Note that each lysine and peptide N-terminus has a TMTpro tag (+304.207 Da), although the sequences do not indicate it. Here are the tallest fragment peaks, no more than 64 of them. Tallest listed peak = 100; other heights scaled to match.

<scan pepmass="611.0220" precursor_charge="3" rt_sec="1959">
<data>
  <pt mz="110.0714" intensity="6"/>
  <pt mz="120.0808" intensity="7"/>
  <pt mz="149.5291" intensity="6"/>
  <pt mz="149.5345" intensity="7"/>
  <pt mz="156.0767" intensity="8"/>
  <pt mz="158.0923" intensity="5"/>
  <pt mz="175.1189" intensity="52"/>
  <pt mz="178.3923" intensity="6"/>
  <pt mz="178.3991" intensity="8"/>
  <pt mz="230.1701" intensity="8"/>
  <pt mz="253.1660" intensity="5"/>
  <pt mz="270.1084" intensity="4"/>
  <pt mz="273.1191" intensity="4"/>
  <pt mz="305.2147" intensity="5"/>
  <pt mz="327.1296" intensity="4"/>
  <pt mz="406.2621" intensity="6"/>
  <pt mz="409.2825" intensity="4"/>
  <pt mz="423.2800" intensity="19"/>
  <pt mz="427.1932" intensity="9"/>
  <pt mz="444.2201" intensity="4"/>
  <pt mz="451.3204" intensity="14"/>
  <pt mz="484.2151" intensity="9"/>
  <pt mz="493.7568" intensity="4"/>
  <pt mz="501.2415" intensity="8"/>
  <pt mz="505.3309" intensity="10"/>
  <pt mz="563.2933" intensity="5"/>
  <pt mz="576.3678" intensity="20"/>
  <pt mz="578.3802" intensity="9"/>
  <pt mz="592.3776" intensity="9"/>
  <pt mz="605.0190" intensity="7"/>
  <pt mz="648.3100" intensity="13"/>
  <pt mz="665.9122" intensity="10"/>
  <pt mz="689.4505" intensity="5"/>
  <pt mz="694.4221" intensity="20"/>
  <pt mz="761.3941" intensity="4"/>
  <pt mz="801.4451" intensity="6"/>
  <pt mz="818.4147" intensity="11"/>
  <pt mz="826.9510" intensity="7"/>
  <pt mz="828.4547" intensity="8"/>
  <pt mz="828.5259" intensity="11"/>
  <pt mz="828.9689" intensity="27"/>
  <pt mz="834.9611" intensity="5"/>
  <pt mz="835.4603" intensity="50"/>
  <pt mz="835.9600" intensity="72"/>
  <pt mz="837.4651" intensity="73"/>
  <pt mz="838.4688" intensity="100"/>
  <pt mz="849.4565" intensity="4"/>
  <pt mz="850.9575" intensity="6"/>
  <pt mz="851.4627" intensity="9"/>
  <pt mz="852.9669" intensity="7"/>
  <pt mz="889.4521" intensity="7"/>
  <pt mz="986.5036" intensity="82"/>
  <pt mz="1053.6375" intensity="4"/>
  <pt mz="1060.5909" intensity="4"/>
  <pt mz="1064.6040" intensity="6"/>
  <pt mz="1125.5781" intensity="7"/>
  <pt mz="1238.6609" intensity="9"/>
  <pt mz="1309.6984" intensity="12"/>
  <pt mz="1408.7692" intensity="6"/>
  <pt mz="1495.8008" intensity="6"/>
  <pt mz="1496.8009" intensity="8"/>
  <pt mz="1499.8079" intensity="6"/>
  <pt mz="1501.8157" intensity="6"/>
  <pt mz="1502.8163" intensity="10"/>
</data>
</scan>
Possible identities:
1) TVALRPAGIFGPGDR | confident, 99%
Mods: only the fixed ones | Error: +0.3 ppm | Bonds covered: 12 of 14 | Protein: Sterol-4-alpha-carboxylate 3-dehydrogenase ERG26, decarboxylating (ERG26, P53199) | Measured neutral mass: 1830.044 Da | Order taken from the database: P12-D14
Explained peaks: 120.0808 imm(F); 158.0923 y(1)-NH3; 175.1189 y(1); 270.1084 int(PGD); 273.1191 y(2)-NH3; 305.2147 intact tag; 327.1296 int(GPGD); 406.2621 b(1); 423.2800 b(5)++; 427.1932 y(4)-NH3; 444.2201 y(4); 484.2151 y(5)-NH3; 493.7568 y(10)++; 501.2415 y(5); 505.3309 b(2); 563.2933 y(11)-NH3++; 576.3678 b(3); 592.3776 b(9)++; 605.0190 parent-H2O+++; 648.3100 y(6); 665.9122 b(10)++; 689.4505 b(4); 694.4221 b(11)++; 761.3941 y(7); 818.4147 y(8); 828.5259 b(5)-NH3; 828.9689 b(14)++; 889.4521 y(9); 986.5036 y(10); 1053.6375 b(8)-NH3; 1125.5781 y(11)-NH3; 1238.6609 y(12)-NH3; 1309.6984 y(13)-NH3; 1408.7692 y(14)-NH3

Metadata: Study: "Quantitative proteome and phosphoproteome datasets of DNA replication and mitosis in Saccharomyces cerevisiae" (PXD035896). The biological material was derived from Saccharomyces cerevisiae. Protein digestion was performed with trypsin. MS/MS fragmentation: HCD.